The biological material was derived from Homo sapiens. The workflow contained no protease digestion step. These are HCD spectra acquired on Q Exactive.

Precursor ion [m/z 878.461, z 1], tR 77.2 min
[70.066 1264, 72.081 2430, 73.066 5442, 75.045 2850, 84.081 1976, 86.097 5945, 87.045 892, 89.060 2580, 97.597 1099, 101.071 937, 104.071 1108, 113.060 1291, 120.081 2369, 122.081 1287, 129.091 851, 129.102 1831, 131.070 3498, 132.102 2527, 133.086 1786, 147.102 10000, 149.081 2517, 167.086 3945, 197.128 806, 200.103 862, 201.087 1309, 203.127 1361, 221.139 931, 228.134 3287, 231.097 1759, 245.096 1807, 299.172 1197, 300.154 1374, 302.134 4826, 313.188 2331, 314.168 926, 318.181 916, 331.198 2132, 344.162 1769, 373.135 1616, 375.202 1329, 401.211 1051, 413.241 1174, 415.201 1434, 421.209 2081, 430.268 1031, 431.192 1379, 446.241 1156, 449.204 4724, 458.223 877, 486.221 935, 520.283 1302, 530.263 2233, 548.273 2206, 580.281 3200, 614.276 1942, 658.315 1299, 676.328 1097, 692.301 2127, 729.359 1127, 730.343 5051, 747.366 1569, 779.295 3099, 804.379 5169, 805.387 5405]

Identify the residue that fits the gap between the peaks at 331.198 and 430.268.
Peak-to-peak difference 99.070; matches valine (V), residue mass 99.068.

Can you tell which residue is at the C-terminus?
Leucine or isoleucine, i.e. L/I.

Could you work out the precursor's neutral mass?
By the relation M = (m/z − 1.00728) × 1, M is 877.454 Da.

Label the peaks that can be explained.
y1: 132.102
y3: 331.198
y4: 430.268
b2: 231.097
b3: 302.134
b4: 449.204
b5: 548.273
b6: 676.328
b7: 747.366
y3-H2O: 313.188
y4-NH3: 413.241
b4-H2O: 431.192
b5-H2O: 530.263
b6-H2O: 658.315
b7-H2O: 729.359
b7-NH3: 730.343
a4: 421.209
int. VQA: 299.172
int. AFV: 318.181
int. FVQ: 375.202
int. AFVQ: 446.241
immonium V: 72.081
immonium L/I: 86.097
immonium Q: 101.071
immonium F: 120.081

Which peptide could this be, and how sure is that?
TEAFVQAL
Reliability: 0.98

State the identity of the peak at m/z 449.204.
The ion observed at m/z 449.204 is b4. It represents the first 4 residues (TEAF), charge 1+.

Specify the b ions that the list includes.
b2, b3, b4, b5, b6 and b7.

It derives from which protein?
Importin-9 (IPO9, Q96P70), residues 245 to 252.

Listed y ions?
y1, y3 and y4.